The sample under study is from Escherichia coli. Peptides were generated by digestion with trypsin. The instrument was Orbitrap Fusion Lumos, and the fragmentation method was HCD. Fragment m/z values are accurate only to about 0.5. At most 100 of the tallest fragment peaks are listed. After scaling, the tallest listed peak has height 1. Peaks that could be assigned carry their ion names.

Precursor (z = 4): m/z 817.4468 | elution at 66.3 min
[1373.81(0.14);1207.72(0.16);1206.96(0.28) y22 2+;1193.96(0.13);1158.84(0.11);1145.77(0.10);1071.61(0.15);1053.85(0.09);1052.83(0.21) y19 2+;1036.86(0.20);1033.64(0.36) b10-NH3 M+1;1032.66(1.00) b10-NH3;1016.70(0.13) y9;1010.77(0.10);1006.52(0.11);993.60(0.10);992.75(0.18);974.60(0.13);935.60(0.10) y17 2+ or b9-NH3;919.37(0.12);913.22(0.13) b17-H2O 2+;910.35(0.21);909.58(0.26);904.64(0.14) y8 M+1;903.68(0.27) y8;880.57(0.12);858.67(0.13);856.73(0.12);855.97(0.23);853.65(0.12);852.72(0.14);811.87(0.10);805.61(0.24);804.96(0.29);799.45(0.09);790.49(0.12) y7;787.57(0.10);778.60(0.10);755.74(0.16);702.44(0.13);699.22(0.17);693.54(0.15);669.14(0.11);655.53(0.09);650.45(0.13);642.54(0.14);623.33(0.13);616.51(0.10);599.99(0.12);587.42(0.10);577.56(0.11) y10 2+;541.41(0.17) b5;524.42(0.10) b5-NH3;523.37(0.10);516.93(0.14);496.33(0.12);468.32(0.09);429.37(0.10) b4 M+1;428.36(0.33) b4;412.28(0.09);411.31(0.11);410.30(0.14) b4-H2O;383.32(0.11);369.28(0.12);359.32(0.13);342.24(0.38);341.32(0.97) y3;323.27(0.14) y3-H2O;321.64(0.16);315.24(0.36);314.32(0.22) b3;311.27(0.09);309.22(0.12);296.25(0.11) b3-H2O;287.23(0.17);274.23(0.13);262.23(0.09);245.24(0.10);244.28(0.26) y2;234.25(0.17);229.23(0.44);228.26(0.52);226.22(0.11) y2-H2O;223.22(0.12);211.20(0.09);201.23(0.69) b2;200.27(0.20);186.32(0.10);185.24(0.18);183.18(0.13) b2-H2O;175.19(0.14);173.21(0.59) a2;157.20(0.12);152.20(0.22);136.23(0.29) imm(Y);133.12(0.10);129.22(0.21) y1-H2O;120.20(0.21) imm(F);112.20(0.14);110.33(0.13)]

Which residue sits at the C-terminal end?
Lysine (K)

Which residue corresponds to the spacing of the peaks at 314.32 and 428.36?
Gap of 114.04 observed, consistent with residue mass 114.04 for asparagine (N).

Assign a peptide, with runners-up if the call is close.
TVINIPGC[Carbamidomethyl]PPNPHNFLATVAHIITYGKPPK (99%)

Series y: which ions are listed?
y2, y3, y7, y8, y9, y10, y19 and y22.